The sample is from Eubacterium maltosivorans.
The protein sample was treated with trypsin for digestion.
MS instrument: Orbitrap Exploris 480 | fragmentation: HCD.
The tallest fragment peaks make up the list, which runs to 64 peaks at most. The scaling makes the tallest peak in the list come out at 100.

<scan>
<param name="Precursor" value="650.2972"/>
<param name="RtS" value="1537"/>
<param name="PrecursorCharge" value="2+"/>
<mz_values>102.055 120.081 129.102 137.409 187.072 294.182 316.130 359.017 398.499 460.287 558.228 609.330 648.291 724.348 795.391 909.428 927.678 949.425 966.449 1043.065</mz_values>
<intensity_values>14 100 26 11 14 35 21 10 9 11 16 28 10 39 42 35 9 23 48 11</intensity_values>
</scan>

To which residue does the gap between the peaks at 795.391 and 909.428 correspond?
Between the peaks lies a gap of 114.037, matching asparagine (N), for which the residue mass is 114.043.

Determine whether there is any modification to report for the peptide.
Negative.

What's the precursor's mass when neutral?
A neutral mass of 1298.580 Da follows from (m/z − 1.00728) × 2.

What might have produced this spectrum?
#1 EGFGNADDSIFK (0.99)

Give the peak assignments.
y2 = 294.182; y5 = 609.330; y6 = 724.348; y7 = 795.391; y8 = 909.428; y9 = 966.449; b2 = 187.072; y1-H2O = 129.102; y9-NH3 = 949.425; b3-H2O = 316.130; b6-H2O = 558.228; a1 = 102.055; immonium F = 120.081

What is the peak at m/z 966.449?
m/z: 966.449 | Ion: y9 | Description: the last 9 residues (GNADDSIFK), charge 1+